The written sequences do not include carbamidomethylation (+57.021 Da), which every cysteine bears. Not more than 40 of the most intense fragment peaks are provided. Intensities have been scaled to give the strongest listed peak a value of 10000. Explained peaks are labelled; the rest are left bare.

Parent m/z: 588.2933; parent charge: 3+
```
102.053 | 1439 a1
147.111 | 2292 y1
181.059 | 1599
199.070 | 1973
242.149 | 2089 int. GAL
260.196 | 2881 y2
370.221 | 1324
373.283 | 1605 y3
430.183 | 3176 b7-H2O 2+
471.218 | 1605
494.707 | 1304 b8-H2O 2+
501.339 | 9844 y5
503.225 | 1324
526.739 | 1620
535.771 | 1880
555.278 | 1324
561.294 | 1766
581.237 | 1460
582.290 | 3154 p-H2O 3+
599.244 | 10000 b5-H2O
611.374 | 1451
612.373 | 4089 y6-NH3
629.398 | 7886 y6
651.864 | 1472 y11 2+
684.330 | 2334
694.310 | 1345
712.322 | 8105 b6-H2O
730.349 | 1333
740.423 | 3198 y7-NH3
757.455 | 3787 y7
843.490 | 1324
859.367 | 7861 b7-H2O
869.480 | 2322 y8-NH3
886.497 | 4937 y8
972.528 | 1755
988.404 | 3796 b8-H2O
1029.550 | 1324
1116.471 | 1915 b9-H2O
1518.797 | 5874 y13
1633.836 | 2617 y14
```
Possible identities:
#1 EDSERLM(ox)EQQGALLK [99%]
Theoretical neutral mass: 1761.8567 Da; Explained intensity: 78%

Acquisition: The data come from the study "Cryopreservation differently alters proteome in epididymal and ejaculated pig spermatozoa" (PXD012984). The sample is from Sus scrofa domesticus. The sample: material: spermatozoa. For digestion, trypsin was used. These spectra were measured on TripleTOF 5600.